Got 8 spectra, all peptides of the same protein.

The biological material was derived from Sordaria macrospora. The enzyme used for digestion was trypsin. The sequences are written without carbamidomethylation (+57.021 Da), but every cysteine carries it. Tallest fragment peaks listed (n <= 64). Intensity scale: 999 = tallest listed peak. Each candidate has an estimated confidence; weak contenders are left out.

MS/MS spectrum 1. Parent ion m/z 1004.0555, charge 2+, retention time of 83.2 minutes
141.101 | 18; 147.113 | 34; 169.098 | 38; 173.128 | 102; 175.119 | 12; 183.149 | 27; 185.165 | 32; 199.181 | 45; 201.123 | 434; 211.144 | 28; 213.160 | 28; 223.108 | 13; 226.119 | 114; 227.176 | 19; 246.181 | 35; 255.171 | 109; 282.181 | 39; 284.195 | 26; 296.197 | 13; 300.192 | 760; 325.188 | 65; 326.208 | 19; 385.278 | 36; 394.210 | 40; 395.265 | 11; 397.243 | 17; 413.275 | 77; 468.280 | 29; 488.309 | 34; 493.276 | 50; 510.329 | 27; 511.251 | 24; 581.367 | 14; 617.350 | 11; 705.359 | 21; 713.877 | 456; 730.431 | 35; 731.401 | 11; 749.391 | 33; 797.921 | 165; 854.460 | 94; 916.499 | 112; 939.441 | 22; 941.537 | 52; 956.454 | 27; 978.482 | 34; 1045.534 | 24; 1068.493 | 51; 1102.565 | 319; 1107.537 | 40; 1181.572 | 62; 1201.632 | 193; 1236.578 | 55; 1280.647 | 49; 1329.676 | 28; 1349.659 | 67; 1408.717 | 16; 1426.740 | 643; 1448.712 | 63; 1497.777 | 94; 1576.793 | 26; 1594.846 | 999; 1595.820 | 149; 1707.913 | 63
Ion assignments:
141.101 internal-PA-CO
147.113 y1+
169.098 internal-PA
173.128 a2+
183.149 internal-LP-CO
185.165 internal-LV-CO
201.123 b2+
211.144 internal-LP
213.160 internal-LV
226.119 internal-PQ
246.181 y2+
282.181 b3-H2O+
300.192 b3+
325.188 internal-PQV
385.278 a4+
394.210 internal-PAPQ
395.265 b4-H2O+
413.275 b4+
488.309 y4+
493.276 internal-PAPQV
510.329 b5+
511.251 internal-PQVGE
581.367 b6+
617.350 y5+
705.359 y13-NH3++
713.877 y13++
730.431 y6+
749.391 y14++
797.921 y15++
854.460 y16++
916.499 y8+
1045.534 y9+
1102.565 y10+
1201.632 y11+
1329.676 y12+
1408.717 y13-H2O+
1426.740 y13+
1497.777 y14+
1594.846 y15+
1707.913 y16+
Hits:
1. SLVLPAPQVGEGELEEIVK | confident, 99%

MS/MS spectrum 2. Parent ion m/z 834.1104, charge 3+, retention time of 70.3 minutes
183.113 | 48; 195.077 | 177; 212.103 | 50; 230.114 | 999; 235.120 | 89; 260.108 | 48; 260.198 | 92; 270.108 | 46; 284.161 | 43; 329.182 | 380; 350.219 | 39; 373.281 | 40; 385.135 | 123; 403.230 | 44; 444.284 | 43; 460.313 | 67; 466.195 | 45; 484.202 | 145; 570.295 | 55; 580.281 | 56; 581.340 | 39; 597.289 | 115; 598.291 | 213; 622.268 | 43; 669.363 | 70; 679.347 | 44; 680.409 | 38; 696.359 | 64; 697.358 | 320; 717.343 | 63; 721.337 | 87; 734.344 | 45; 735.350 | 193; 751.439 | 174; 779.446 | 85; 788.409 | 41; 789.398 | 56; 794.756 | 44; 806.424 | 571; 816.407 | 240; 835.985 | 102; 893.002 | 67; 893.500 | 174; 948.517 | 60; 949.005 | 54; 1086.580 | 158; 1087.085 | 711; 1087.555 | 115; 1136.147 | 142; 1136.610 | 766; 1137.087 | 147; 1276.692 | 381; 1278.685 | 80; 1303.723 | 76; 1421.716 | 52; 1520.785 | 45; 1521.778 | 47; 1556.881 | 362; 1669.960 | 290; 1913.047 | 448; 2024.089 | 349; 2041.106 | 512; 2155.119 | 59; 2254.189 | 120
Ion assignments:
212.103 b2-H2O+
230.114 b2+
260.108 internal-MQ
260.198 y2+
329.182 b3+
373.281 y3+
460.313 y4+
751.439 y6+
893.002 y15++
1086.580 y18++
1303.723 y11+
1556.881 y13+
1669.960 y14+
1913.047 y16+
2024.089 y17-NH3+
2041.106 y17+
2155.119 y18-NH3+
2254.189 y19-NH3+
Hits:
1. TQVMQQDLPRPIQVDYQSLLK | confident, 99%

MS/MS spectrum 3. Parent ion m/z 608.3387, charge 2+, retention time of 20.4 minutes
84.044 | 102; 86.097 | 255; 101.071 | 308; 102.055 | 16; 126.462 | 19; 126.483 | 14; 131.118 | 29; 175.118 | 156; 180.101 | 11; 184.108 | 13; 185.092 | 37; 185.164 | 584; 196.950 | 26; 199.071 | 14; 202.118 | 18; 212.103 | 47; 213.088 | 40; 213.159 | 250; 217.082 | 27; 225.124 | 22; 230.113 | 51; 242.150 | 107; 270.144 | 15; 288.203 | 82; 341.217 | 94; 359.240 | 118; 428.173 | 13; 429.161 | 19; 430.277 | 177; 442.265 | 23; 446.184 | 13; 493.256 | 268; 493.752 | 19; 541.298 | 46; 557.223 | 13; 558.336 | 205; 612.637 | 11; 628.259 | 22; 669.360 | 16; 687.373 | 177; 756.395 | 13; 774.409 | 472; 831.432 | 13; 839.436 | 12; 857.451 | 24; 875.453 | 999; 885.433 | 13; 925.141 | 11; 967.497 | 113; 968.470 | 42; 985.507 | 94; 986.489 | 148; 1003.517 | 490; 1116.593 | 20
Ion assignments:
84.044 E-H2O immonium
86.097 L/I immonium
101.071 Q immonium
102.055 E immonium
175.118 y1+
185.164 a2+
199.071 internal-SE-H2O
202.118 internal-QT-CO
212.103 internal-QT-H2O
213.159 b2+
217.082 internal-SE
230.113 internal-QT
242.150 internal-LQ
288.203 y2+
341.217 b3+
359.240 y3+
430.277 y4+
442.265 b4+
446.184 internal-QTSE
493.256 y9-H2O++
493.752 y9-NH3++
558.336 y5+
669.360 y6-H2O+
687.373 y6+
756.395 y7-H2O+
774.409 y7+
875.453 y8+
985.507 y9-H2O+
986.489 y9-NH3+
1003.517 y9+
1116.593 y10+
Hits:
1. VLQTSEQAAIR | confident, 99%

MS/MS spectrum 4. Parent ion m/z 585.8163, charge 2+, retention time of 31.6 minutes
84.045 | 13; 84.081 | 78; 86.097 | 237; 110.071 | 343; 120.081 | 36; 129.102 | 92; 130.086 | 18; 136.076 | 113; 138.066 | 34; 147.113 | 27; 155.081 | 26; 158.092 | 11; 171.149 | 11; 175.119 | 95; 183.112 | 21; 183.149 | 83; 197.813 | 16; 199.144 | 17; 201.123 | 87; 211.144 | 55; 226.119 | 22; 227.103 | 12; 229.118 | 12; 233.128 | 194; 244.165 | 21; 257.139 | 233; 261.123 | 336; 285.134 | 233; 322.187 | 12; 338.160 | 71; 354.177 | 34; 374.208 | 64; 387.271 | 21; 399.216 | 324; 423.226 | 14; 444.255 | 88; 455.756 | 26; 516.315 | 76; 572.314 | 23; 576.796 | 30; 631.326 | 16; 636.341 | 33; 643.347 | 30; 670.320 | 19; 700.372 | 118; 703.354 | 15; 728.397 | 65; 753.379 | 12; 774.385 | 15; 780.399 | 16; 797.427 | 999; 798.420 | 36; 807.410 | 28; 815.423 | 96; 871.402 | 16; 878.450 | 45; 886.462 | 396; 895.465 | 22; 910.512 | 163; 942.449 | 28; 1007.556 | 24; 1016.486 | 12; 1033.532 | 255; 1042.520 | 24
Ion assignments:
84.045 Q-NH3 immonium
86.097 L/I immonium
136.076 Y immonium
155.081 internal-PG
158.092 y1-NH3+
175.119 y1+
183.149 internal-PL-CO
211.144 internal-PL
226.119 internal-QP
233.128 a2+
261.123 b2+
354.177 internal-PGAQ
374.208 b3+
399.216 y8++
444.255 y4+
455.756 y9++
572.314 y5+
643.347 y6+
700.372 y7+
780.399 y8-NH3+
797.427 y8+
807.410 b8-NH3+
910.512 y9+
1007.556 y10+
Hits:
1. YPLPGAQPTAR | confident, 99%

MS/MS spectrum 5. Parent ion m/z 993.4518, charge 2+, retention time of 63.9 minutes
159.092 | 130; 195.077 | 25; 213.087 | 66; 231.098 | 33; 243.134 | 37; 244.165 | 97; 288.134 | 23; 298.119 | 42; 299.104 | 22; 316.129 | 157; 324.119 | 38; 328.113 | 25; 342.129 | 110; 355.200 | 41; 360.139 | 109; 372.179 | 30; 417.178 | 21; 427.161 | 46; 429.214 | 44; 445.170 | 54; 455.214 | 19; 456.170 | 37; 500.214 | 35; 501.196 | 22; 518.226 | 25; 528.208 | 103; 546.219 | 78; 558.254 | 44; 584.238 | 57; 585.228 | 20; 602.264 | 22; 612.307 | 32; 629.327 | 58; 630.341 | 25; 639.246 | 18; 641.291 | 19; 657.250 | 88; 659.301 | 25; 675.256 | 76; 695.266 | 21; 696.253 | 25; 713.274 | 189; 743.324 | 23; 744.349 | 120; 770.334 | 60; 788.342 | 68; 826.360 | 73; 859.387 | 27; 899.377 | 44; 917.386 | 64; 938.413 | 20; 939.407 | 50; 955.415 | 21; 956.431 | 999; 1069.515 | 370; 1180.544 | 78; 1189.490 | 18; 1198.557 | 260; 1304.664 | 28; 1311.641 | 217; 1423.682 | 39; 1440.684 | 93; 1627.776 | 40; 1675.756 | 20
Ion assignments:
159.092 W immonium
213.087 b2-H2O+
231.098 b2+
243.134 internal-EL
244.165 y2+
288.134 internal-EW-CO
298.119 internal-EW-H2O
316.129 internal-EW
328.113 internal-PDD
342.129 b3-H2O+
355.200 y3-H2O+
360.139 b3+
372.179 internal-ELE
417.178 internal-TEW
427.161 internal-EWE-H2O
429.214 internal-WEL
445.170 internal-EWE
455.214 internal-ELPD
456.170 internal-PDDQ
501.196 internal-DQQE
518.226 a4+
528.208 b4-H2O+
546.219 b4+
558.254 internal-EWEL
629.327 y5+
657.250 b5-H2O+
675.256 b5+
713.274 internal-PDDQQE
744.349 y6+
770.334 b6-H2O+
788.342 b6+
859.387 y7+
899.377 b7-H2O+
917.386 b7+
938.413 y8-H2O+
939.407 y8-NH3+
956.431 y8+
1069.515 y9+
1180.544 y10-H2O+
1198.557 y10+
1311.641 y11+
1440.684 y12+
Hits:
1. ETEWELELPDDQQEPK | confident, 99%

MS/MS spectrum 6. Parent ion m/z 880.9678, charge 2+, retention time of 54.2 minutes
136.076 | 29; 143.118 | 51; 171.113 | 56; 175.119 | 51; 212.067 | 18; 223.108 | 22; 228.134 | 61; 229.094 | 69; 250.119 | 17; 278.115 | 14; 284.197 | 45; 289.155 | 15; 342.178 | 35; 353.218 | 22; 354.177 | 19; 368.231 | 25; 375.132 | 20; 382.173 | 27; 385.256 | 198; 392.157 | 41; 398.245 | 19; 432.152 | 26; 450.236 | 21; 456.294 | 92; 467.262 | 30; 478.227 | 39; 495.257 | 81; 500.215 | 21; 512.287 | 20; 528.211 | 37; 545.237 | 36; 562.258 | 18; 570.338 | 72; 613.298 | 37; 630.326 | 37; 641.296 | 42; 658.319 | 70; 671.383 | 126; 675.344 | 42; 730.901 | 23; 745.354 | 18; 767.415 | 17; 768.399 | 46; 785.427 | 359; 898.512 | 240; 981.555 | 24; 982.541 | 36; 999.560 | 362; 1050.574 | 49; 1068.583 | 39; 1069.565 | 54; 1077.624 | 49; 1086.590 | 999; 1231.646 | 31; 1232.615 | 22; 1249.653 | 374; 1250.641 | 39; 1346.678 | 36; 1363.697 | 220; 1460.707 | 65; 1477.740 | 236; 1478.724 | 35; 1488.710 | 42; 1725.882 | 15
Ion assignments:
136.076 Y immonium
143.118 a2+
171.113 b2+
175.119 y1+
228.134 internal-IN
229.094 internal-NN
250.119 internal-NY-CO
278.115 internal-NY
284.197 b3+
342.178 internal-INN
368.231 y3-NH3+
385.256 y3+
392.157 internal-NNY
398.245 b4+
456.294 y4+
495.257 b5-NH3+
512.287 b5+
570.338 y5+
658.319 b6-NH3+
671.383 y6+
675.344 b6+
745.354 b7-NH3+
767.415 y7-H2O+
768.399 y7-NH3+
785.427 y7+
898.512 y8+
981.555 y9-H2O+
982.541 y9-NH3+
999.560 y9+
1068.583 y10-H2O+
1069.565 y10-NH3+
1086.590 y10+
1231.646 y11-H2O+
1249.653 y11+
1346.678 y12-NH3+
1363.697 y12+
1460.707 y13-NH3+
1477.740 y13+
Hits:
1. GLINNYSTLNTNAPIR | confident, 99%

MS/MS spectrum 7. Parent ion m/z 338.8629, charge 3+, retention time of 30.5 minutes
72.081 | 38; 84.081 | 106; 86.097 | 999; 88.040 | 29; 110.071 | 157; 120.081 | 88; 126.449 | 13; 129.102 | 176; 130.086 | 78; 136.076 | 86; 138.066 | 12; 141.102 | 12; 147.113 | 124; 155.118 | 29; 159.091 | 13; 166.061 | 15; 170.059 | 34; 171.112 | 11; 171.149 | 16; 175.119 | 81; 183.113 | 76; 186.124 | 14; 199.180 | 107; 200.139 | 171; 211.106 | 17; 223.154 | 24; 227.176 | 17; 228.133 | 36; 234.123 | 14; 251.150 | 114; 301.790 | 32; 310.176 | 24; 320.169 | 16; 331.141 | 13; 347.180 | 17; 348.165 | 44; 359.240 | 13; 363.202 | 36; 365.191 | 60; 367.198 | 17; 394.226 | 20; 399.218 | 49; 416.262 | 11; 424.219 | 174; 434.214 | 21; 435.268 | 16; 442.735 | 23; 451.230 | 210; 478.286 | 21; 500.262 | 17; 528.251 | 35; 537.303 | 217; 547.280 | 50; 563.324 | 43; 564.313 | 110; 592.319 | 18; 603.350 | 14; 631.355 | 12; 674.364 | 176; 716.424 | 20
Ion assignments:
84.081 K-NH3 immonium
86.097 L/I immonium
110.071 H immonium
129.102 y1-H2O+
130.086 y1-NH3+
136.076 Y immonium
147.113 y1+
171.112 internal-LG
200.139 a2+
211.106 b2-NH3+
223.154 internal-LH-CO
228.133 b2+
251.150 internal-LH
310.176 y2+
365.191 internal-NLH
367.198 y3+
394.226 y7++
424.219 y4+
442.735 y8-NH3++
537.303 y5+
631.355 b6-NH3+
674.364 y6+
Hits:
1. LNLHLGGYK | confident, 99%

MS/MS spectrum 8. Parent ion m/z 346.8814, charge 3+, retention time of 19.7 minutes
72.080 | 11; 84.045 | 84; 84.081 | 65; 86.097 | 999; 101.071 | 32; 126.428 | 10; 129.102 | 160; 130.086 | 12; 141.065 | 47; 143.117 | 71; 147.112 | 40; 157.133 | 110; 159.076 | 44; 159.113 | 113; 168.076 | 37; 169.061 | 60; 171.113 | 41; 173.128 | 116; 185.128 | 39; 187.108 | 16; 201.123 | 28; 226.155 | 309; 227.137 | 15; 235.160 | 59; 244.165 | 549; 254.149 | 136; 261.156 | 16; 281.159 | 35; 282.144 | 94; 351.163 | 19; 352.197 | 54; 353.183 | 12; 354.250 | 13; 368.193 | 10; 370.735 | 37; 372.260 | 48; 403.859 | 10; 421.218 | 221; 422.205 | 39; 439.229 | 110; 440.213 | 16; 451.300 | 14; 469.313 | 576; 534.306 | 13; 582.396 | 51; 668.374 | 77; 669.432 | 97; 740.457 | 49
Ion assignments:
84.045 Q-NH3 immonium
84.081 K-NH3 immonium
86.097 L/I immonium
101.071 a1+
129.102 y1-H2O+
130.086 y1-NH3+
141.065 internal-AS-H2O
143.117 internal-GL-CO
147.112 y1+
157.133 internal-LA-CO
159.076 internal-AS
168.076 b2-H2O+
169.061 b2-NH3+
171.113 internal-GL
173.128 internal-SL-CO
185.128 internal-LA
201.123 internal-SL
226.155 y2-H2O+
227.137 y2-NH3+
235.160 y4++
244.165 y2+
281.159 b3-H2O+
282.144 b3-NH3+
352.197 b4-H2O+
353.183 b4-NH3+
354.250 y3-H2O+
370.735 y7++
372.260 y3+
439.229 b5-H2O+
440.213 b5-NH3+
451.300 y4-H2O+
469.313 y4+
582.396 y5+
669.432 y6+
Hits:
1. QGLASLPKPK | confident, 99%

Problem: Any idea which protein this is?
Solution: Pre-mRNA-splicing factor cef-1 (SMACR_07056, A0A8S8ZFW7).

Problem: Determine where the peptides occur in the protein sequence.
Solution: SLVLPAPQVGEGELEEIVK (306-324), GLINNYSTLNTNAPIR (346-361), QGLASLPKPK (484-493), ETEWELELPDDQQEPK (494-509), TQVMQQDLPRPIQVDYQSLLK (541-561), YPLPGAQPTAR (589-599), LNLHLGGYK (687-695), VLQTSEQAAIR (724-734).

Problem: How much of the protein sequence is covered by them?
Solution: Residues covered: 113; residues in the protein: 779; coverage: 15%.